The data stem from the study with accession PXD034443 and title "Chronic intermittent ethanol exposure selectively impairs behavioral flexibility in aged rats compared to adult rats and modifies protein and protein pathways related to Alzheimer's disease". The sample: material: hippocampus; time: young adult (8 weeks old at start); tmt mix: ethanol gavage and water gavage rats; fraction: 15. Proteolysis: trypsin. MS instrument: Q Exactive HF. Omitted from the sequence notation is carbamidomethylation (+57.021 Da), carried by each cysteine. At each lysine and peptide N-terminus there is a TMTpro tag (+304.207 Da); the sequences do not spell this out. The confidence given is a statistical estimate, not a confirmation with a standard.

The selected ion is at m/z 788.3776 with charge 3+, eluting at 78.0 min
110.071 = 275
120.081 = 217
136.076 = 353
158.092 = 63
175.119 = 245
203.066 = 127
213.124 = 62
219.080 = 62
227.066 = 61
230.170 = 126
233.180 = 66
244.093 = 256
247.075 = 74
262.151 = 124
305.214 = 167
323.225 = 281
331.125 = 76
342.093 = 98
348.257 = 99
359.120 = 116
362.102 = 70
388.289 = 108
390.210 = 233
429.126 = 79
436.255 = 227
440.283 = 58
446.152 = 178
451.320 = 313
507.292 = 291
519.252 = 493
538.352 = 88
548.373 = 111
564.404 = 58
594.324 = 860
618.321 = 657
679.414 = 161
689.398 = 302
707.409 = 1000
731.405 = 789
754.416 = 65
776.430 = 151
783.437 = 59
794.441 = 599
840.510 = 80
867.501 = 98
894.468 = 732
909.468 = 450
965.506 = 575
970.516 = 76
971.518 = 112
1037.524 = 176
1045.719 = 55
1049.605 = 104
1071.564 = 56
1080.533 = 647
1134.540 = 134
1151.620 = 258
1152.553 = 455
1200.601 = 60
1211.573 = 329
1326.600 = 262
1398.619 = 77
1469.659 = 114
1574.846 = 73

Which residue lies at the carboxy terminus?
Arginine, written R.

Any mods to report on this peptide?
No.

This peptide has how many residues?
Length: 18 residues.

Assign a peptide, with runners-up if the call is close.
MASISDQDMDAYLVEQSR [99%]

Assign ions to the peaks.
* 136.076 = immonium Y
* 158.092 = y1-NH3
* 175.119 = y1
* 203.066 = int SD
* 219.080 = int DM-CO
* 244.093 = int DQ
* 247.075 = int DM
* 262.151 = y2
* 305.214 = intact tag
* 331.125 = int SDQ
* 359.120 = int DQD
* 362.102 = int DMD
* 390.210 = y3
* 436.255 = b1
* 446.152 = int SDQD
* 507.292 = b2
* 519.252 = y4
* 594.324 = b3
* 618.321 = y5
* 679.414 = a4
* 689.398 = b4-H2O
* 707.409 = b4
* 731.405 = y6
* 776.430 = b5-H2O
* 794.441 = b5
* 894.468 = y7
* 909.468 = b6
* 965.506 = y8
* 1037.524 = b7
* 1080.533 = y9
* 1134.540 = b8-H2O
* 1152.553 = b8
* 1211.573 = y10
* 1326.600 = y11
* 1398.619 = b10
* 1469.659 = b11

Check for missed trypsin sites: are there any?
No missed sites.

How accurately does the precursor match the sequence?
Referenced to the computed m/z of 788.3775, the error is +0.2 ppm.

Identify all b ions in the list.
b1, b2, b3, b4, b5, b6, b7, b8, b10 and b11.

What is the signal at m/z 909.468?
Assignment for m/z 909.468: b6, i.e. the first 6 residues (MASISD), charge 1+.